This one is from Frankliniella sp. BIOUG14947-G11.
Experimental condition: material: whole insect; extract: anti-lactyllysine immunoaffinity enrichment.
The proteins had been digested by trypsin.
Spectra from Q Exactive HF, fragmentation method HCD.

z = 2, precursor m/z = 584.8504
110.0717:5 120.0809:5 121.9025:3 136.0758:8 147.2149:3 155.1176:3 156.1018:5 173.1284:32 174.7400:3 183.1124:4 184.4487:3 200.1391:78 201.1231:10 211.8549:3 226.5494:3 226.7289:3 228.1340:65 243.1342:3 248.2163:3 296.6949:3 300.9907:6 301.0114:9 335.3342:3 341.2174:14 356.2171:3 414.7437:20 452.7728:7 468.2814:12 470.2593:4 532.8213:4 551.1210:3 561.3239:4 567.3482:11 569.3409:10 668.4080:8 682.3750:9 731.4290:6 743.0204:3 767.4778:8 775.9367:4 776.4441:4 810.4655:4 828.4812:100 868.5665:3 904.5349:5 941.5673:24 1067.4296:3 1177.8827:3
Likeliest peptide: NIIPGIKVDK[Lactyl] (0.20) or NIIPGIK[Lactyl]VDK (0.15) or something unlisted (0.65)
Assigned peaks for the first candidate:
828.4812  y7+
200.1391  a2+
228.1340  b2+
941.5673  y8+
414.7437  y7++
341.2174  b3+
201.1231  y1-H2O+
731.4290  y6+
561.3239  y4+
810.4655  y7-H2O+